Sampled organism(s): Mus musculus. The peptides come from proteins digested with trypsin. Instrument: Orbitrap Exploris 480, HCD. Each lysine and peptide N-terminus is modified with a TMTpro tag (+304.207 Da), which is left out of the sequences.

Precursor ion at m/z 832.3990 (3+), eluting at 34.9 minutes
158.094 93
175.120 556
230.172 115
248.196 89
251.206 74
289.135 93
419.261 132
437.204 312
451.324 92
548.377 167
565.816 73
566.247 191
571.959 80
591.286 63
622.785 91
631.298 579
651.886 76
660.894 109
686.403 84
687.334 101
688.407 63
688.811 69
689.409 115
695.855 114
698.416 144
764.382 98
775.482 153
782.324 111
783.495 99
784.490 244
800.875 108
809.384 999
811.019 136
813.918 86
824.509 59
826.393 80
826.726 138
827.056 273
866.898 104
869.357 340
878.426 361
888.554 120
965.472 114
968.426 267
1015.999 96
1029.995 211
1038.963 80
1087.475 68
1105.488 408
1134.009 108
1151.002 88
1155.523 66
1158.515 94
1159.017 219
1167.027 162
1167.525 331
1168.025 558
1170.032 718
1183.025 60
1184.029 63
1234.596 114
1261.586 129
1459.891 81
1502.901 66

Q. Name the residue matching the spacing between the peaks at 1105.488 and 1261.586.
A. Gap of 156.098 observed, consistent with residue mass 156.101 for arginine (R).

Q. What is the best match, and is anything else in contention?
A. NSQEDLQDRHVSSEEMMR (prob. 0.99)

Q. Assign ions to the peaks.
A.
158.09	y_1-NH3
175.12	y_1
289.14	y_2-NH3
419.26	b_1
437.20	y_3
566.25	y_4
622.79	y_10-NH3++
631.30	y_10++
687.33	b_9-NH3++
688.81	y_11++
695.86	b_9++
764.38	b_10++
782.32	y_6
800.88	y_13-NH3++
809.38	y_13++
813.92	b_11++
826.39	precursor-H2O+++
826.73	precursor-NH3+++
827.06	precursor-NH3+++ isotope
866.90	y_14++
869.36	y_7
878.43	b_5
965.47	b_14++
968.43	y_8
1030.00	b_15++
1038.96	y_17++
1087.48	y_9-H2O
1105.49	y_9
1234.60	b_8
1261.59	y_10